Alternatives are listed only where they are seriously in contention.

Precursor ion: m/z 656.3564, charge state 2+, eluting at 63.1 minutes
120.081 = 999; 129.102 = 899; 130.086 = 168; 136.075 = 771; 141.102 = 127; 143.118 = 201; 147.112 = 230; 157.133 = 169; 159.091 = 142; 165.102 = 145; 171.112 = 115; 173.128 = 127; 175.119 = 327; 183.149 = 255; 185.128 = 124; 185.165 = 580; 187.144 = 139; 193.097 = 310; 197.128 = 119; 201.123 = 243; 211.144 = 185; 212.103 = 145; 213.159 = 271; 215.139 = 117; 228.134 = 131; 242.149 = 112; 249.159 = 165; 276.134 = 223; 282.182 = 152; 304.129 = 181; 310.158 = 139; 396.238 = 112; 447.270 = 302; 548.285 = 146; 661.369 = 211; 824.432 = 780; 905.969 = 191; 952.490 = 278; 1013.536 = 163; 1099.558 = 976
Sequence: IVFQYLEMLR
Assignment confidence: fairly high, 90%
Monoisotopic mass: 1310.7057 Da
Backbone bonds with an ion: 6 of 9
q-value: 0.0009
Protein: Insulin-degrading enzyme (Ide, P22817)
Taxon: Drosophila melanogaster
Measured neutral mass: 1310.698 Da
Residues whose order the peaks leave open: I1-V2, E7-L9
What each peak is:
- F immonium, 120.081
- Y immonium, 136.075
- y(1)+, 175.119
- a(2)+, 185.165
- b(2)+, 213.159
- int. FQ, 276.134
- y(4)+, 548.285
- y(5)+, 661.369
- y(6)+, 824.432
- y(7)+, 952.490
- y(8)+, 1099.558

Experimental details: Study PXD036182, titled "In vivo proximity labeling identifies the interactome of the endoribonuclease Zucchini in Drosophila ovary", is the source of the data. Source species: Drosophila melanogaster. Sample details: material: ovary; genotype: transgenic Zucchini-TurboID; treatment: bait: Zucchini-TurboID; extract: streptavidin-enriched biotinylated peptides. Proteins were cut into peptides with trypsin. Instrument: Orbitrap Eclipse; fragmentation: HCD.